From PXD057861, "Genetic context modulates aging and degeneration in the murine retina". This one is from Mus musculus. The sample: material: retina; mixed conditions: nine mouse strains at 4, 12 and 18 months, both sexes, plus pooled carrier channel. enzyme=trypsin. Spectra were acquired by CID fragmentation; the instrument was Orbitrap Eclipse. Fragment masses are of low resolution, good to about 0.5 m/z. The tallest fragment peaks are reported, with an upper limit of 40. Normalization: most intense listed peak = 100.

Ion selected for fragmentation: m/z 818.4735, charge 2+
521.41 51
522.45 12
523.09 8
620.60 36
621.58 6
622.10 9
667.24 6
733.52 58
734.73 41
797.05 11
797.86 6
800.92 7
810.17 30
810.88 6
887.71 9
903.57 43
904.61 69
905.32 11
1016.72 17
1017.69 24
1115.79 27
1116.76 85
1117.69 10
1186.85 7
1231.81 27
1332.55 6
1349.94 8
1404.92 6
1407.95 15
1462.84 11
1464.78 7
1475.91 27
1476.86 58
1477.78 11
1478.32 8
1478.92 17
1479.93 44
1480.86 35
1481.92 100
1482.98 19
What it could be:
1. [TMTpro]-TDVLPGQLGYLR: highly likely
Monoisotopic mass: 1634.9316 Da
Protein: Retinol-binding protein 3 (Rbp3, P49194)
Neutral mass: 1634.932 Da
Fragment ions:
903.57 → y8
1016.72 → y9
1115.79 → y10
521.41 → b2
620.60 → b3
733.52 → b4
887.71 → b6
522.45 → b2 iso1